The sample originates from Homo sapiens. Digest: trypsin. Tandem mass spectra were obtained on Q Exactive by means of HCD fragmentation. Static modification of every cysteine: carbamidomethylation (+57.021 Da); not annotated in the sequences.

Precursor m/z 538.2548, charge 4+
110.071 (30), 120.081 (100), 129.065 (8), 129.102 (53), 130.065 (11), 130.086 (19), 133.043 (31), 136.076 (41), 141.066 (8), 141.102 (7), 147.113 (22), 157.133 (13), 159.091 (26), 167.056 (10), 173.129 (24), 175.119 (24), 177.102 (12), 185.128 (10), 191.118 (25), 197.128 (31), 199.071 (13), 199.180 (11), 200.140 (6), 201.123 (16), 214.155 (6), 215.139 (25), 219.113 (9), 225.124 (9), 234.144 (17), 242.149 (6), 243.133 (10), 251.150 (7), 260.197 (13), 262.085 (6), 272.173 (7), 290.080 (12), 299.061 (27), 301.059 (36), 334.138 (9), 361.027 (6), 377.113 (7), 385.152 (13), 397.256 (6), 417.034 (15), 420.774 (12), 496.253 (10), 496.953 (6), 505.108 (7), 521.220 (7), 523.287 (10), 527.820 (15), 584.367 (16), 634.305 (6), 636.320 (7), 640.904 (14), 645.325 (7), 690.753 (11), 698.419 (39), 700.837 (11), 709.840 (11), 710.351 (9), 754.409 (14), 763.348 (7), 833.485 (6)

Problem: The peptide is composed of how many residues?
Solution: 17 residues long.

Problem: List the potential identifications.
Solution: {"ELCESLEEDYKDIEHLK": 0.99}

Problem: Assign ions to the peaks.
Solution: y1 147.11 | y2 260.20 | y3 397.26 | y6 754.41 | y8²⁺ 523.29 | y10²⁺ 645.33 | y11²⁺ 709.84 | b2 243.13 | y1-H2O 129.10 | y1-NH3 130.09 | y10-H2O²⁺ 636.32 | y11-H2O²⁺ 700.84 | b2-H2O 225.12 | b3-H2O 385.15 | a2 215.14 | internal CES 377.11 | H immonium 110.07 | C(cam) immonium 133.04 | Y immonium 136.08